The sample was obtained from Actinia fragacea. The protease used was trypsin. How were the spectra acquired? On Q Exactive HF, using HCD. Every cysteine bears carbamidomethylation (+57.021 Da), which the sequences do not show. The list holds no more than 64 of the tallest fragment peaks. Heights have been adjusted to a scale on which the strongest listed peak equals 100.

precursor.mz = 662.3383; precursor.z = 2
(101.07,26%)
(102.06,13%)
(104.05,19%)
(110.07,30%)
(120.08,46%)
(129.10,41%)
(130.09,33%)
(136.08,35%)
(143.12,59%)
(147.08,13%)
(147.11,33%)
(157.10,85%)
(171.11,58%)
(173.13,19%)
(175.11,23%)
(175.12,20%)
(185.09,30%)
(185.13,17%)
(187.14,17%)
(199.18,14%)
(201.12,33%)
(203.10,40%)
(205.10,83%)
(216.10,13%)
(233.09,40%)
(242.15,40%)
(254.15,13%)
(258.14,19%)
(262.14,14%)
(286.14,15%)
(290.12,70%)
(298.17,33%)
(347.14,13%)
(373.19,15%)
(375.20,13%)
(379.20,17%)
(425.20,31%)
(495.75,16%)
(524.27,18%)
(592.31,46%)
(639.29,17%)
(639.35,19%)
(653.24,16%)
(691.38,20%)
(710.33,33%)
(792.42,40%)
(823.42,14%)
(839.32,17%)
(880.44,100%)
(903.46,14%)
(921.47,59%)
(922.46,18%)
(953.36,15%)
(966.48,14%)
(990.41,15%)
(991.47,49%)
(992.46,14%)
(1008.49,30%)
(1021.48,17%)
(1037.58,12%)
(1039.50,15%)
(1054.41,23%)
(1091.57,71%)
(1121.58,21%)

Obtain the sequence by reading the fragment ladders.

Neutral mass 1322.662 Da (precursor m/z 662.3383, 2+).

y ions: C-terminus first, starting mass water plus a proton (19.018):
y1 147.11: +128.09 = K
y2 262.14: +115.03 = D
y3 425.20: +163.06 = Y
y4 524.27: +99.07 = V
y5 639.29: +115.02 = D
y6 710.33: +71.04 = A
y7 823.42: +113.09 = L/I
y8 880.44: +57.02 = G
y9 1008.49: +128.05 = Q
y10 1121.58: +113.09 = L/I
End of the y ladder to MH+: 202.09 = possibly A + M, or T + T (order not shown)

These steps get as far as <202.09>LQGLADVYDK, leaving the gaps open. L stands for leucine or isoleucine, which have the same mass.

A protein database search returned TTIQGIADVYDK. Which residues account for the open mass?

TT accounts for the 202.09 gap (calc. 202.095).
Its calculated mass is 1322.672 Da, and the precursor gives 1322.662.

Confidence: confident
Assigned peaks: 101.07: imm(Q) | 129.10: y1-H2O | 130.09: y1-NH3 | 136.08: imm(Y) | 147.11: y1 | 175.11: a2 | 185.09: b2-H2O | 203.10: b2 | 242.15: internal-GIA | 262.14: y2 | 286.14: internal-ADV | 298.17: b3-H2O | 425.20: y3 | 495.75: y9-H2O^2 | 524.27: y4 | 639.29: y5 | 710.33: y6 | 823.42: y7 | 880.44: y8 | 991.47: y9-NH3 | 1008.49: y9 | 1121.58: y10